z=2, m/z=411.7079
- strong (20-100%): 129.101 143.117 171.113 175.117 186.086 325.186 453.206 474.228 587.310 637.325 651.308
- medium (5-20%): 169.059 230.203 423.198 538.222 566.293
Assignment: ANAIYDR
Estimated confidence: 99%
Modifications: none | Formula: C35H55N11O12 | Calculated mass: 821.4032 Da | Mass error: -2.3 ppm | Explained intensity: 34% | Measured neutral mass: 821.401 Da
Peak assignments: 169.06: b2-NH3, 175.12: y1, 186.09: b2, 453.21: y3, 566.29: y4, 637.33: y5

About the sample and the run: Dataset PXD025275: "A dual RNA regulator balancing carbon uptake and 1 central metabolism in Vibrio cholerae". Species of origin: Vibrio cholerae O1 biovar El Tor str. N16961. Enzymatic digestion was performed using trypsin. Fragmentation was carried out by HCD, with Q Exactive Plus as the instrument.